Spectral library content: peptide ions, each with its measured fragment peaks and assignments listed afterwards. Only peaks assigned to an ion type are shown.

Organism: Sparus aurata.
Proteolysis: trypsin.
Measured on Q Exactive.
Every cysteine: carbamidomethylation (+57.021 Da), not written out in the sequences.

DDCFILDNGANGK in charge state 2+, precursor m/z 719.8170
120.08=0.51 <imm(F)>|129.10=0.68 <y1-H2O>|130.09=0.21 <y1-NH3>|133.04=0.68 <imm(C(cam))>|147.11=0.32 <y1>|
186.12=0.11 <y2-H2O>|204.13=0.14 <y2>|231.06=0.18 <b2>|318.17=0.31 <y3>|343.16=0.13 <int LDN>|
373.08=0.13 <b3-H2O>|391.09=1.00 <b3>|446.23=0.12 <y5>|538.16=0.28 <b4>|560.28=0.33 <y6>|
658.27=0.11 <y7-NH3>|675.30=0.43 <y7>|771.36=0.17 <y8-NH3>|788.38=0.86 <y8>|884.44=0.13 <y9-NH3>|
901.47=0.56 <y9>|1048.53=0.18 <y10>
Chance of being right: 0.99